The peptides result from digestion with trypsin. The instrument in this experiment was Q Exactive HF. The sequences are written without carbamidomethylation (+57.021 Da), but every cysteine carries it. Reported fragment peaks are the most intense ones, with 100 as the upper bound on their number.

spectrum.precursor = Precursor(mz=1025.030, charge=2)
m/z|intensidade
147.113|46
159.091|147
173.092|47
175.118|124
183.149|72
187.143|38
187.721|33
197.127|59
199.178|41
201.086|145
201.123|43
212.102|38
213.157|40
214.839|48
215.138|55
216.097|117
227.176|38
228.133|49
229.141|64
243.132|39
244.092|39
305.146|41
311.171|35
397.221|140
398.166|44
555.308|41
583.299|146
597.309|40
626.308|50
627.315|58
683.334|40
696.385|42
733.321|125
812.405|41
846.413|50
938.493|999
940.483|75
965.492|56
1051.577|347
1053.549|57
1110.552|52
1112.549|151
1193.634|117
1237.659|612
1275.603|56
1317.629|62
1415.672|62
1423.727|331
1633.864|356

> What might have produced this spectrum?
#1 AESQPLWWIPLTYTTSR	99%

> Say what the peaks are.
mz,ion
159.091,imm(W)
173.092,a2
175.118,y1
187.143,int. LT-CO
197.127,int. LT-H2O
201.086,b2
215.138,int. LT
216.097,int. SQ
397.221,int. PLW
398.166,b4-H2O
583.299,int. PLWW
626.308,b6
627.315,y5
696.385,int. PLWWI
812.405,b7
938.493,y8
1051.577,y9
1237.659,y10
1423.727,y11
1633.864,y13

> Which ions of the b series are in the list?
b2, b6 and b7.

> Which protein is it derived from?
Aminopeptidase (A0A7M7QKC8), residues 604 to 620; it is shared, with other genes numbering 1.

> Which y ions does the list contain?
y1, y5, y8, y9, y10, y11 and y13.